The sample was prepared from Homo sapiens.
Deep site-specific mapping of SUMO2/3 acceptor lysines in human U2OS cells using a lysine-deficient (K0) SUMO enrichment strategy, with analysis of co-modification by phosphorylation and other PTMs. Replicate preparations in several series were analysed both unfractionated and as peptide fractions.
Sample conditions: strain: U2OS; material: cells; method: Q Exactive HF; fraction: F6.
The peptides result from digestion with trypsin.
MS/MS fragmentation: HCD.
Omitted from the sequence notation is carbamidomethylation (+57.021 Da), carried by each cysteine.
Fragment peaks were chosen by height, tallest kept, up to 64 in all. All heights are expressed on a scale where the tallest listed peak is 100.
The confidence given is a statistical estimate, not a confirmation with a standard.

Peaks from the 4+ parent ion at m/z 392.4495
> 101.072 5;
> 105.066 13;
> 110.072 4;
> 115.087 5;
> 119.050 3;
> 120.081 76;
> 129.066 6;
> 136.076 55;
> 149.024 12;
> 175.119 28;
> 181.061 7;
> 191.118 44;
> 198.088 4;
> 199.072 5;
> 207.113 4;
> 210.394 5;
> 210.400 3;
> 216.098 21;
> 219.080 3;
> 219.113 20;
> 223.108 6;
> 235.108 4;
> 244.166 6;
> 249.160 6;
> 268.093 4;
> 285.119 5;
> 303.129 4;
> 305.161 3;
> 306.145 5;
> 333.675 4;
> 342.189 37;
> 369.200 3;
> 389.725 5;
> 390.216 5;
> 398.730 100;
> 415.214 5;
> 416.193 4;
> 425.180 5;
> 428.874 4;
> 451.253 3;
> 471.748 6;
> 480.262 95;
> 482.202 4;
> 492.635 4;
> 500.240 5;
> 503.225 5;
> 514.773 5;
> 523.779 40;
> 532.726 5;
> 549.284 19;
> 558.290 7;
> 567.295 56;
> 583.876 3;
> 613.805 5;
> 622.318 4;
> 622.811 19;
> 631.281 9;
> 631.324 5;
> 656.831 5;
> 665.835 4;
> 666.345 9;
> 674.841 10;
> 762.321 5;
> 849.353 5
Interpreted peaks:
immonium Q	101.072
immonium H	110.072
immonium F	120.081
immonium Y	136.076
y1	175.119
a2	191.118
SQ-H2O internal	198.088
FS-CO internal	207.113
SQ internal	216.098
b2	219.113
FS internal	235.108
SQS-H2O internal	285.119
SQS internal	303.129
b3	306.145
y5-NH3 2+	333.675
y5 2+	342.189
y6-H2O 2+	389.725
y6-NH3 2+	390.216
y6 2+	398.730
b4-H2O	416.193
y3-NH3	451.253
y7-NH3 2+	471.748
y7 2+	480.262
b5-H2O	503.225
y8-H2O 2+	514.773
y8 2+	523.779
y9-H2O 2+	558.290
y9 2+	567.295
y10-H2O 2+	622.318
y10-NH3 2+	622.811
y10 2+	631.324
y11-H2O 2+	665.835
y5-NH3	666.345
y11 2+	674.841
Ranking: {"AFSQSSYLSQHRR": "99%"}
Mods: none | Calculated monoisotopic mass: 1565.7699 Da | Backbone bonds with an ion: 8 of 12 | Protein: Zinc finger protein 232 (ZNF232, Q9UNY5) | Protein positions: 395-407 | Taxon: Homo sapiens | Measured neutral mass: 1565.769 Da | Order taken from the database: A1-F2, S9-R12